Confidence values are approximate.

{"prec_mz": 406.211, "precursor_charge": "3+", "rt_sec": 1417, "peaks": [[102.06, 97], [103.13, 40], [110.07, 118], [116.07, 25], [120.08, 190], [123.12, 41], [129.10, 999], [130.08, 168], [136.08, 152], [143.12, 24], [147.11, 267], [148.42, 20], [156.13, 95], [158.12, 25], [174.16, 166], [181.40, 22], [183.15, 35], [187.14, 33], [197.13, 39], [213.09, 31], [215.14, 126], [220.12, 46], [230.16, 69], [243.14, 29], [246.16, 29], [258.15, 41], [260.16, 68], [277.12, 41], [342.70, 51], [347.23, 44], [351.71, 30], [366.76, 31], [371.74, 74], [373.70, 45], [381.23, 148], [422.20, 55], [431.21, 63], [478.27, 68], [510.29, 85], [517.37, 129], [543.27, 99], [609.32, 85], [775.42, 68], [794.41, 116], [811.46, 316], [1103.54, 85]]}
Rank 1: IELDHSVFEK [0.99]
Elemental formula: C55H85N13O18
Theoretical neutral mass: 1215.6136 Da
Intensity explained: 52%
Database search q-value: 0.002
Residues the ladder does not order: S6-V7, F8-E9
Explained peaks: imm(E) = 102.06, imm(H) = 110.07, imm(F) = 120.08, y1-H2O+ = 129.10, y1+ = 147.11, a2+ = 215.14, b2+ = 243.14, y2-H2O+ = 258.15, y6++ = 373.70, y7-H2O++ = 422.20, y7++ = 431.21, y9-H2O++ = 543.27, y5+ = 609.32, b7+ = 794.41, y9+ = 1103.54

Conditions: Digestion of the proteins employed trypsin.